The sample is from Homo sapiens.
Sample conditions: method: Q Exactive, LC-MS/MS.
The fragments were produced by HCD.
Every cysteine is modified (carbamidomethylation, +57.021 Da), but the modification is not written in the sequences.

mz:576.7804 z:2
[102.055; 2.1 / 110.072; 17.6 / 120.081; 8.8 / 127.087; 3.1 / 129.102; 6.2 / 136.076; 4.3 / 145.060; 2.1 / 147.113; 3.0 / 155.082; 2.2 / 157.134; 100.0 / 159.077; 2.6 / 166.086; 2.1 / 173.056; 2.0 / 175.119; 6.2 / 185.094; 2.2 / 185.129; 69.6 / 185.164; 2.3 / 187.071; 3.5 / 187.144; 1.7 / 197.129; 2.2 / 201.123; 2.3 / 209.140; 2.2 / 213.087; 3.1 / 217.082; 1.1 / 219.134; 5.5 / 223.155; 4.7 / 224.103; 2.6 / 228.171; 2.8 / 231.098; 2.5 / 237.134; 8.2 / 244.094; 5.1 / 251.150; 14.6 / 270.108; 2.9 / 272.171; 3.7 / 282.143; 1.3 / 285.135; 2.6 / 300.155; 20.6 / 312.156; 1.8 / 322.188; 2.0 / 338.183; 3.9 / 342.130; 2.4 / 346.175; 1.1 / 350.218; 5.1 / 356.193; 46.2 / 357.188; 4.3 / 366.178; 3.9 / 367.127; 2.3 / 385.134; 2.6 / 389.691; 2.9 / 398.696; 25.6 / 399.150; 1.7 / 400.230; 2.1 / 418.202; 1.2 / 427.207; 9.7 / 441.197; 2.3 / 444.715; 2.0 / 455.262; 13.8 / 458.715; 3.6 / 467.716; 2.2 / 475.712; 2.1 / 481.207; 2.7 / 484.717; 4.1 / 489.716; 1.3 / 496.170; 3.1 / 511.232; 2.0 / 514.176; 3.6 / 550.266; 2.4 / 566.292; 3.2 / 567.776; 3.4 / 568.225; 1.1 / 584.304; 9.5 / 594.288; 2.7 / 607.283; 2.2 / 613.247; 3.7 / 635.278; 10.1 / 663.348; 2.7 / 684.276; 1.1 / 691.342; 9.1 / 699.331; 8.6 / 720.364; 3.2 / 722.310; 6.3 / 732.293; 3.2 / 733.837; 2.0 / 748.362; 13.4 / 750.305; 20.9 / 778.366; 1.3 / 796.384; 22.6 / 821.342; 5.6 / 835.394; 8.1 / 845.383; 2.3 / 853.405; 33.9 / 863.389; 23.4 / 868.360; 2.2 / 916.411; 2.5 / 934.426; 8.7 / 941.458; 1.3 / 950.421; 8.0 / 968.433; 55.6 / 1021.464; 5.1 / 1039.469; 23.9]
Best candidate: LADGPDEVHLS - 99%
Chemical formula: C49H77N13O19 | Theoretical neutral mass: 1151.5459 Da | Precursor mass error: +0.3 ppm | Backbone bonds with an ion: 9 of 10 | Protein's organism: Homo sapiens | Residues the ladder does not order: L10-S11
Fragment annotation: immonium E at 102.055, immonium H at 110.072, internal GP-CO at 127.087, internal DG-CO at 145.060, internal GP at 155.082, a2 at 157.134, internal AD-CO at 159.077, internal DG at 173.056, internal PD-CO at 185.094, b2 at 185.129, internal AD at 187.071, y2-H2O at 201.123, internal VH-CO at 209.140, internal PD at 213.087, y2 at 219.134, internal HL-CO at 223.155, internal VH at 237.134, internal ADG at 244.094, internal HL at 251.150, internal DGP at 270.108, b3-H2O at 282.143, b3 at 300.155, y3-H2O at 338.183, internal PDE at 342.130, internal VHL at 350.218, y3 at 356.193, internal EVH at 366.178, internal DGPD at 385.134, y7-H2O^2 at 389.691, y7^2 at 398.696, internal GPDE at 399.150, y8-H2O^2 at 418.202, y8^2 at 427.207, internal PDEV at 441.197, y4 at 455.262, b9-H2O^2 at 458.715, b9^2 at 467.716, y9-H2O^2 at 475.712, internal DEVH at 481.207, y9^2 at 484.717, y10-H2O^2 at 511.232, y5-H2O at 566.292, precursor-H2O^2 at 567.776, y5 at 584.304, internal PDEVHL at 691.342, y6 at 699.331, y7-H2O at 778.366, y7 at 796.384, y8-H2O at 835.394, y8 at 853.405, b9-H2O at 916.411, b9 at 934.426, y9-H2O at 950.421, y9 at 968.433, y10-H2O at 1021.464, y10 at 1039.469